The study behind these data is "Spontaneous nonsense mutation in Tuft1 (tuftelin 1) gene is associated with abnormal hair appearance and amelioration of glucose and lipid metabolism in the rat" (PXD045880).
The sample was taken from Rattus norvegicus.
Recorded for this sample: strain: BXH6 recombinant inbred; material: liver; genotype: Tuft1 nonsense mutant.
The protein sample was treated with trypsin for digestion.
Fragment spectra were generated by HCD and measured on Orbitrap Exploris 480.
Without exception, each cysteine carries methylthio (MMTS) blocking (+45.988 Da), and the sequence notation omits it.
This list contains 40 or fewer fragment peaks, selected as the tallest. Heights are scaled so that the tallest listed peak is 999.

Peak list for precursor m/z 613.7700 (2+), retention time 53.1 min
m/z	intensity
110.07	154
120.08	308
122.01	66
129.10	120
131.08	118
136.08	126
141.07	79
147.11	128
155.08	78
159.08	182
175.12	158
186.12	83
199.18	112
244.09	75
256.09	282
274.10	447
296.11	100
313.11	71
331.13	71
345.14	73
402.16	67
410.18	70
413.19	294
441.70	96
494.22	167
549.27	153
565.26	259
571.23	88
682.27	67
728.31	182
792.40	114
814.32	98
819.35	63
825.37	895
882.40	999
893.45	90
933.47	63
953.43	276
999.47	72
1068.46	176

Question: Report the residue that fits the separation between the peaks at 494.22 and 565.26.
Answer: The interval measures 71.04 and matches alanine (A), residue mass 71.04.

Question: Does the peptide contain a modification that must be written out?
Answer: None to report.

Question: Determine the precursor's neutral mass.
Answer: That works out to 1225.525 Da: (m/z − 1.00728) × 2.

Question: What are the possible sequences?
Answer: ASDAGPYACVAR, probability 0.99

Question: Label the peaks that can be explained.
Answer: 131.08 (a2), 136.08 (immonium Y), 141.07 (b2-H2O), 155.08 (internal-GP), 159.08 (b2), 175.12 (y1), 244.09 (internal-DAG), 256.09 (b3-H2O), 274.10 (b3), 331.13 (internal-SDAG), 345.14 (b4), 402.16 (b5), 413.19 (y7^2), 441.70 (y8^2), 494.22 (y4), 565.26 (y5), 825.37 (y7), 882.40 (y8), 953.43 (y9), 1068.46 (y10)

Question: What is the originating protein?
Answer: Myotilin (Myot, A6KUC3), residues 313 to 324.

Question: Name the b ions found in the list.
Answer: b2, b3, b4 and b5.